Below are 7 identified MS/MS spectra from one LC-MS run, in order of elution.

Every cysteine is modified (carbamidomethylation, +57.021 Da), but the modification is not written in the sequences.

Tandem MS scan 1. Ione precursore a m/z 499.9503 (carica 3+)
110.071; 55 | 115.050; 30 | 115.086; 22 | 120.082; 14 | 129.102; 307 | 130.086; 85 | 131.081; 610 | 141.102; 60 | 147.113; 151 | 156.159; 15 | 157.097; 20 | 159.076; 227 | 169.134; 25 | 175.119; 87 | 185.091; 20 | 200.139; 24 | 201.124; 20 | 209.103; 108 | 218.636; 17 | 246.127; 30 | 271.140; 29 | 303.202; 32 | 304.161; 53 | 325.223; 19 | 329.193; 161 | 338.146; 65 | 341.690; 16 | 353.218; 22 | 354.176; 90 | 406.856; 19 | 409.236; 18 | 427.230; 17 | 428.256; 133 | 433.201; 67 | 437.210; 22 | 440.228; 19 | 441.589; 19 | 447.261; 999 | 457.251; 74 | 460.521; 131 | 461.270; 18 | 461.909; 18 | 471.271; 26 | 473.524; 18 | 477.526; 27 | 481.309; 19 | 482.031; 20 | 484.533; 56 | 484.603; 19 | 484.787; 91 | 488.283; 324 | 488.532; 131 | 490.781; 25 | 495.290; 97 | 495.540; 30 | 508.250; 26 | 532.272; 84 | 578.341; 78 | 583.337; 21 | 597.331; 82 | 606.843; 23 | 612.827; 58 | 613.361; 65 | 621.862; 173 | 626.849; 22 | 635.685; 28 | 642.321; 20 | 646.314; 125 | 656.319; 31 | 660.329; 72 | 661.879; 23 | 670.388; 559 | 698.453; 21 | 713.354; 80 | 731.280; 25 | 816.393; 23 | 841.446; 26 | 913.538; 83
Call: SAPSK(+114.04)SQAKPVGVK (99%)
Precursor mass error: -1.3 ppm
Species: Mus musculus
Peak labels: 447.26 y12^3 | 131.08 a2 | 670.39 y12^2 | 129.10 y1-H2O | 159.08 b2 | 621.86 y11^2 | 147.11 y1 | 130.09 y1-NH3 | 913.54 y9 | 713.35 internal-PSK(+114.04)SQA | 578.34 y10^2 | 303.20 y3 | 661.88 y12-NH3^2 | 353.22 internal-PVGV | 698.45 y7 | 642.32 internal-PSK(+114.04)SQ | 325.22 internal-KPV | 427.23 internal-PSK(+114.04)

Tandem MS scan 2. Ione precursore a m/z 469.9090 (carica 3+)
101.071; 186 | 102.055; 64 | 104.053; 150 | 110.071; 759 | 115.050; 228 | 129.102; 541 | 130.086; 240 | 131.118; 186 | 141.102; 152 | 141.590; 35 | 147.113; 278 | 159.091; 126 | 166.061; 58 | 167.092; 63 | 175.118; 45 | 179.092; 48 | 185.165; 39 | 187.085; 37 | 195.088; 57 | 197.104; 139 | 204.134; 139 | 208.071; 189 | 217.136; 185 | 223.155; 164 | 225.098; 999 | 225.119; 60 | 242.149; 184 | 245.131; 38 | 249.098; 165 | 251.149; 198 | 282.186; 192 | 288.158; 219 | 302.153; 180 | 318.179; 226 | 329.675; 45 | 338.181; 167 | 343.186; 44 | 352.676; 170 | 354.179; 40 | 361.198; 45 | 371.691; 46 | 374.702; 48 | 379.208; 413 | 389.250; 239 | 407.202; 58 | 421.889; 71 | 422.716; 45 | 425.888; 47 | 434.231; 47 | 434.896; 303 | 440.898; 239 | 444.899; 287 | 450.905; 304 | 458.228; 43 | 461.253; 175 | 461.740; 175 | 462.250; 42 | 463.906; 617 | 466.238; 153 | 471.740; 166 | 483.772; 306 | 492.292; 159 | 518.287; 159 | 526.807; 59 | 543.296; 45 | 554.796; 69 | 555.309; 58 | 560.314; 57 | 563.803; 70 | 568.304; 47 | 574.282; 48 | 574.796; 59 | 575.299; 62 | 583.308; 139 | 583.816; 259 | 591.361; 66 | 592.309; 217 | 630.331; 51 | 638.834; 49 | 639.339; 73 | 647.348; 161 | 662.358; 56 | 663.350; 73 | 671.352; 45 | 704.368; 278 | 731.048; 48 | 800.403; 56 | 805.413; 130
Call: SHIQHTWEK(+114.04)K (99%)
Precursor mass error: -0.2 ppm
Species: Mus musculus
Peak labels: 225.10 b2 | 110.07 immonium H | 463.91 precursor-H2O^3 | 129.10 y1-H2O | 379.21 internal-HIQ | 147.11 y1 | 704.37 y4 | 130.09 y1-NH3 | 440.90 y9^3 | 389.25 y2 | 592.31 y8^2 | 101.07 immonium Q | 302.15 b5^2 | 352.68 b6^2 | 338.18 b3 | 471.74 y6^2 | 518.29 y3 | 466.24 b4 | 197.10 a2 | 583.31 y8-H2O^2 | 805.41 y5 | 159.09 immonium W | 102.06 immonium E

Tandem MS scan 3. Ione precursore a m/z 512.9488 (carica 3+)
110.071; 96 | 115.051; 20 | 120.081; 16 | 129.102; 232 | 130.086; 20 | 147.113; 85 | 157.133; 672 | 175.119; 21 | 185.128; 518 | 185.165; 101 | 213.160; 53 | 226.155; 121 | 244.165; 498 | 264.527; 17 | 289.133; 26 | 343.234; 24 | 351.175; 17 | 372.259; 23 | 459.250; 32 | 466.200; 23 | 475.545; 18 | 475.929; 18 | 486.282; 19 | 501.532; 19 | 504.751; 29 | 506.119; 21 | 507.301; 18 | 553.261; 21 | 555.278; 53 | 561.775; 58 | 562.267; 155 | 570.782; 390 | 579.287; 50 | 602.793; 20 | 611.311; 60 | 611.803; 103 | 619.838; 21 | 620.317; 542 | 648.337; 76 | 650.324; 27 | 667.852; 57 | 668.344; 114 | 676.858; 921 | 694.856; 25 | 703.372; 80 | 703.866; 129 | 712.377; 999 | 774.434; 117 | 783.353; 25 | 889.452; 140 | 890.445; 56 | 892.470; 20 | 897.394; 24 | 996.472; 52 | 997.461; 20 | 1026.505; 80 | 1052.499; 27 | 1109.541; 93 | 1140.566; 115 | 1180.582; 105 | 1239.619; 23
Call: IAIVNHDK(+114.04)CKPK (95%)
Precursor mass error: +0.2 ppm
Species: Mus musculus
Peak labels: 712.38 y11^2 | 676.86 y10^2 | 157.13 a2 | 620.32 y9^2 | 185.13 b2 | 244.17 y2 | 570.78 y8^2 | 129.10 y1-H2O | 562.27 y8-NH3^2 | 889.45 y6 | 703.87 y11-NH3^2 | 226.16 y2-H2O | 774.43 y5 | 1140.57 y8 | 668.34 y10-NH3^2 | 611.80 y9-NH3^2 | 185.17 internal-IV-CO | 110.07 immonium H | 147.11 y1 | 1026.51 y7 | 703.37 y11-H2O^2 | 611.31 y9-H2O^2 | 561.78 y8-H2O^2 | 667.85 y10-H2O^2 | 213.16 internal-IV | 504.75 y7-H2O^2 | 289.13 internal-CK | 372.26 y3 | 1239.62 y9 | 130.09 y1-NH3 | 351.18 internal-VNH

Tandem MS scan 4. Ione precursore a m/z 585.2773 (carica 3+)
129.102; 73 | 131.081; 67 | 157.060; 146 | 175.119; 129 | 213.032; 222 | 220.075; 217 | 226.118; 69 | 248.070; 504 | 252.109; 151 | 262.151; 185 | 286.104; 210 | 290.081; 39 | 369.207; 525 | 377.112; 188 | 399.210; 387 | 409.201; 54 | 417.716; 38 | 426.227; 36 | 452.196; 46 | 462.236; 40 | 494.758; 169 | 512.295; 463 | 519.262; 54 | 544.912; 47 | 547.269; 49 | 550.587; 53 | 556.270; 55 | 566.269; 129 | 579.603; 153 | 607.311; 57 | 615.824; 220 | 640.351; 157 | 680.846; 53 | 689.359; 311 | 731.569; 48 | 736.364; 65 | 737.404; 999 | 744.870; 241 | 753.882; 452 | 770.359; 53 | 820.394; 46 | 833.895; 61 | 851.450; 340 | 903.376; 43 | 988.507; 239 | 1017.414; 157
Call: SCEFK(+114.04)HNPQLHSR (99%)
Precursor mass error: -0.8 ppm
Species: Mus musculus
Peak labels: 737.40 y6 | 369.21 y6^2 | 248.07 b2 | 512.30 y4 | 753.88 y11^2 | 399.21 y3 | 851.45 y7 | 689.36 y10^2 | 744.87 y11-H2O^2 | 988.51 y8 | 615.82 y9^2 | 220.08 a2 | 377.11 b3 | 262.15 y2 | 494.76 y8^2 | 1017.41 b7 | 640.35 y5 | 579.60 precursor-NH3^3 | 252.11 internal-HN | 175.12 y1 | 226.12 internal-PQ | 833.90 y12^2 | 607.31 y9-NH3^2 | 556.27 y12^3 | 680.85 y10-NH3^2 | 452.20 b6^2 | 903.38 b6 | 290.08 internal-CE | 417.72 y7-NH3^2 | 426.23 y7^2

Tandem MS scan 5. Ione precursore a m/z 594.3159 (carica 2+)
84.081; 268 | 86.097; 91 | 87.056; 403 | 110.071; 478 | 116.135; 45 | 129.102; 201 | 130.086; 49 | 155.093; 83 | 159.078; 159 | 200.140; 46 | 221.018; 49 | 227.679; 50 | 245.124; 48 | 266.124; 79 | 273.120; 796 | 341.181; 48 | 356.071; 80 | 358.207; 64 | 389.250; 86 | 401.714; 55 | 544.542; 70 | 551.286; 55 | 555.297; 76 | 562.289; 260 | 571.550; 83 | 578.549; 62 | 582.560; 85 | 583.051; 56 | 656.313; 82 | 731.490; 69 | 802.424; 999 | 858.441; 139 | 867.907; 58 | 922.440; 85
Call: TGNLPANMK(+114.04)K (90%)
Precursor mass error: +3.7 ppm
Peak labels: 802.42 y6 | 273.12 b3 | 87.06 immonium N | 84.08 immonium K-NH3 | 129.10 y1-H2O | 159.08 b2 | 86.10 immonium L/I | 389.25 y2 | 401.71 y6^2 | 130.09 y1-NH3 | 245.12 a3

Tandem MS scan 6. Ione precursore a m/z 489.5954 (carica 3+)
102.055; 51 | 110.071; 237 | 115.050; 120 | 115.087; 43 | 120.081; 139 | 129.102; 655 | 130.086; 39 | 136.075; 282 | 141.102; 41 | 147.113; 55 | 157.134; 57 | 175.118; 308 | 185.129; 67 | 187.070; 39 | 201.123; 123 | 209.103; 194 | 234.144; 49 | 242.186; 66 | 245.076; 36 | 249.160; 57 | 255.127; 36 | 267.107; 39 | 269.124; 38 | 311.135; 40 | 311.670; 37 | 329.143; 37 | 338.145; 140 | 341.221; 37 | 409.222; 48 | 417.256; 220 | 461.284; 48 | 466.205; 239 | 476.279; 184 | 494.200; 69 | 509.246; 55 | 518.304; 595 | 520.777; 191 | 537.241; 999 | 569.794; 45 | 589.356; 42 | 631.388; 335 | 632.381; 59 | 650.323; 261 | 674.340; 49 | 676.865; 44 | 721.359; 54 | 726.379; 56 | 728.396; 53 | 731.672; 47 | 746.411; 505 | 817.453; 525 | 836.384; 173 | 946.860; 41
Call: AHEQALADLTK(+114.04)R (99%)
Precursor mass error: +0.4 ppm
Peak labels: 537.24 b5 | 518.30 y3 | 817.45 y6 | 746.41 y5 | 631.39 y4 | 175.12 y1 | 650.32 b6 | 466.21 b4 | 110.07 immonium H | 417.26 y2 | 209.10 b2 | 836.38 b8 | 338.15 b3 | 185.13 internal-AL | 157.13 internal-AL-CO | 509.25 a5 | 721.36 b7 | 728.40 y5-H2O | 102.06 immonium E | 311.14 internal-EQA-H2O | 267.11 internal-HE | 187.07 internal-AD | 269.12 b5^2 | 329.14 internal-EQA

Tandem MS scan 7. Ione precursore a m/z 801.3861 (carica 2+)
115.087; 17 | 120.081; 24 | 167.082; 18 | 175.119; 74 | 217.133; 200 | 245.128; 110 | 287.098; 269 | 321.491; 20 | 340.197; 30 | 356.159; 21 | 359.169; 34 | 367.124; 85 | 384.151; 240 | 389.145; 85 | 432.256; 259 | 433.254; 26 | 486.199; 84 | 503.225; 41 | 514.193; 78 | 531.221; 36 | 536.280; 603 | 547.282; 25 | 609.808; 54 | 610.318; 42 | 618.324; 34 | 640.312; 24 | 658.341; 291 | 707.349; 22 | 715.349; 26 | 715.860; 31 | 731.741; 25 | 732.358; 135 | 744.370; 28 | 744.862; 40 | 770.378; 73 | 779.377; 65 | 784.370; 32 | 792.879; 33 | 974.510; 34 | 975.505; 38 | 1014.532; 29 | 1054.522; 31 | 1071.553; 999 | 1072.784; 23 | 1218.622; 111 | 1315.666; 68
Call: GDNPFPK(+114.04)NADGTVR (99%)
Precursor mass error: -1.1 ppm
Species: Mus musculus
Peak labels: 1071.55 y9 | 536.28 y9^2 | 658.34 y11^2 | 287.10 b3 | 432.26 y4 | 384.15 b4 | 217.13 internal-PF-CO | 732.36 y7 | 1218.62 y10 | 245.13 internal-PF | 367.12 b4-NH3 | 514.19 b5-NH3 | 175.12 y1 | 1315.67 y11 | 609.81 y10^2 | 503.23 a5 | 975.51 y8 isotope | 531.22 b5 | 618.32 y6 | 974.51 y8 | 359.17 internal-NPF | 792.88 precursor-NH3^2 | 1054.52 y9-NH3 | 340.20 internal-PK(+114.04) | 547.28 y5 | 120.08 immonium F | 356.16 a4

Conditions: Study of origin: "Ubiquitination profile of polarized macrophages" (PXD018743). Source species: Mus musculus. The sample: material: macrophages; treatment: lipopolysaccharide; extract: K-ε-GG ubiquitin remnant peptide enrichment. Protein cleavage by trypsin. Acquisition details: instrument Q Exactive, fragmentation HCD.